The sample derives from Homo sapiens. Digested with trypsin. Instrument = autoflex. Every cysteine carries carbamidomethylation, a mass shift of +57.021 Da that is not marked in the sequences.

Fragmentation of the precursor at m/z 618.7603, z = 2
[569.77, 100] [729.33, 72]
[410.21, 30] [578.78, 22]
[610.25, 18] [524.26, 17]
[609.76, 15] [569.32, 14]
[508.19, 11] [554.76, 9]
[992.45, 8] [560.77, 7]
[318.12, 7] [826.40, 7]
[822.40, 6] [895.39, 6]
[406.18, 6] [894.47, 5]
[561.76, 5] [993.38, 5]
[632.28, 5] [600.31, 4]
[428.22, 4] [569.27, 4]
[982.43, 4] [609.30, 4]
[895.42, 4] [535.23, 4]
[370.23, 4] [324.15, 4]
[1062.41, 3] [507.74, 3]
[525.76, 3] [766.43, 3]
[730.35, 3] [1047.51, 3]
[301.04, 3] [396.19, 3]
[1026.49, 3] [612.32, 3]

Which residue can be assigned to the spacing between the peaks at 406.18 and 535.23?
Gap of 129.05 observed, consistent with residue mass 129.04 for glutamate (E).

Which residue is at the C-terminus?
Arginine, R.

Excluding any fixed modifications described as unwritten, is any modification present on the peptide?
Yes. Modification entry: phosphorylation on S4.

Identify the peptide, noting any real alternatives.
{"RSPS[Phospho]PPEACR": 0.98}

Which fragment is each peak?
318.12 -> y2-NH3; 324.15 -> PPE internal; 406.18 -> y3; 410.21 -> b4-H3PO4; 508.19 -> b4; 535.23 -> y4; 569.77 -> prec-H3PO4^2+; 609.76 -> prec-H2O^2+; 610.25 -> prec-NH3^2+; 632.28 -> y5; 729.33 -> y6; 895.42 -> y8-H3PO4; 982.43 -> y9-H3PO4; 993.38 -> y8; 1062.41 -> b9

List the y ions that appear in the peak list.
y3, y4, y5, y6 and y8.

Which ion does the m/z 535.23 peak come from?
That peak, m/z 535.23, is y4: the last 4 residues (EACR), charge 1+.